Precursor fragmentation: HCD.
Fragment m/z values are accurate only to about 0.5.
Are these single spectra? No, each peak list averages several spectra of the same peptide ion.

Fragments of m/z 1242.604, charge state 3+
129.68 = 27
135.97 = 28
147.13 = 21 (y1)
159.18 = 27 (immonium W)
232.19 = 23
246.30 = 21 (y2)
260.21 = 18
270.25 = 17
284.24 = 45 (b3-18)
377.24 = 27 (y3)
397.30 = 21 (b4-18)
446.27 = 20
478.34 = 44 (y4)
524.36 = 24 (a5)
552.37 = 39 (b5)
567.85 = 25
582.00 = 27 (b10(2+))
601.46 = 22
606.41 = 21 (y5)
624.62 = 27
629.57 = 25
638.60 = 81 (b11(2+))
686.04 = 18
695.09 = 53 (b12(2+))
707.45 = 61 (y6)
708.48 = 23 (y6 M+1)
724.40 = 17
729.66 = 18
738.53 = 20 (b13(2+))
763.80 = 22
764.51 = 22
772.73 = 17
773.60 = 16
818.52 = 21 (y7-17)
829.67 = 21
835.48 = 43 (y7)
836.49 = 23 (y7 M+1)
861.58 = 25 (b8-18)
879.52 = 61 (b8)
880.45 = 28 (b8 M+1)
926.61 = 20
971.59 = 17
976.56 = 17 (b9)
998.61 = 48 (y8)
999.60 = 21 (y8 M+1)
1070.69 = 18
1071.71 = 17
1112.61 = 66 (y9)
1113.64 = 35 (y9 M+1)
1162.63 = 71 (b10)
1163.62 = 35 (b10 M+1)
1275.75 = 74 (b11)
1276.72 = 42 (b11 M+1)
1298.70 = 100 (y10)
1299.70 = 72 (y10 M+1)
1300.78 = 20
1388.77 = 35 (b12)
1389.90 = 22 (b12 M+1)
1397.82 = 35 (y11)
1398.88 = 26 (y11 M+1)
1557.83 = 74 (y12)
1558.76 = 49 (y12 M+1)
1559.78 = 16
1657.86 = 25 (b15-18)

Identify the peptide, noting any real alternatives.
SVDLHPTEPWILSSLYSGSVC(cam)VWNYQTQTMVK 99%

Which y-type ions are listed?
y1, y2, y3, y4, y5, y6, y7, y8, y9, y10, y11 and y12.

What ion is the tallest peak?
The identity of the m/z 1298.70 peak is y10: the last 10 residues (WNYQTQTMVK), charge 1+.